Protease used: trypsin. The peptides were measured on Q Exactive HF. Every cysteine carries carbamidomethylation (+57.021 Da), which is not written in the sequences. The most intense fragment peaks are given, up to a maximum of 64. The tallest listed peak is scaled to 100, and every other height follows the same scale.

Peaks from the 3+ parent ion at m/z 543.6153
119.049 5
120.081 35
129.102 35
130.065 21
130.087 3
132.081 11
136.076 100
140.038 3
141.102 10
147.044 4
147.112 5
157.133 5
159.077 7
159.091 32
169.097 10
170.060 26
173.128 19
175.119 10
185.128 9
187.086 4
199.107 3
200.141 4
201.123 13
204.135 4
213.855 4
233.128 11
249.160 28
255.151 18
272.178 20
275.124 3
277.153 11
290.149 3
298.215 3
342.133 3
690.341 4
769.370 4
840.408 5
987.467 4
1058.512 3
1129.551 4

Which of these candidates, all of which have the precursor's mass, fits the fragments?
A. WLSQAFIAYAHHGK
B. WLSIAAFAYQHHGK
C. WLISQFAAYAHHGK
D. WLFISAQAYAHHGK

B = WLSIAAFAYQHHGK.

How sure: secure, 99%
Matched peaks: 147.112 y1, 204.135 y2, 769.370 y6, 840.408 y7, 987.467 y8, 1058.512 y9, 1129.551 y10, 129.102 y1-H2O, 130.087 y1-NH3, 272.178 a2, 157.133 internal IA-CO, 173.128 internal LS-CO, 185.128 internal IA, 201.123 internal LS, 275.124 internal HH, 290.149 internal AAF, 120.081 imm F, 136.076 imm Y, 159.091 imm W